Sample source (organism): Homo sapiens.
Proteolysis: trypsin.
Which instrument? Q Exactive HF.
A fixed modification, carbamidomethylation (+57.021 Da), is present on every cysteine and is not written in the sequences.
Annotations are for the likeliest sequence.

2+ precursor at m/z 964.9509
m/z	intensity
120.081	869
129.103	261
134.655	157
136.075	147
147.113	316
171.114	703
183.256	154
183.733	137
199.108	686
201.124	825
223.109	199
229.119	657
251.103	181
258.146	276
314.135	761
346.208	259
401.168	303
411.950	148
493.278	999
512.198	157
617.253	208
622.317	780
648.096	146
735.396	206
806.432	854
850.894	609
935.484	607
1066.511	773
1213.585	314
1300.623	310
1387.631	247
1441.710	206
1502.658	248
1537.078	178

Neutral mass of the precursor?
The value is 1927.887 Da, the product of (m/z − 1.00728) and 2.

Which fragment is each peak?
147.11: y1 | 346.21: y3 | 493.28: y4 | 622.32: y5 | 735.40: y6 | 806.43: y7 | 935.48: y8 | 1066.51: y9 | 1213.59: y10 | 1300.62: y11 | 1387.63: y12 | 1502.66: y13 | 850.89: y15^2 | 229.12: b2 | 129.10: y1-H2O | 258.15: y2-NH3 | 201.12: a2 | 171.11: PT-CO internal | 199.11: PT internal | 314.14: PTD internal | 401.17: PTDS internal | 120.08: imm(F)

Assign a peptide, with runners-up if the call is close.
VEPTDSSFMEAIEFAQK
Confidence: 99%
Close rivals: none found

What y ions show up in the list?
y1, y3, y4, y5, y6, y7, y8, y9, y10, y11, y12, y13 and y15.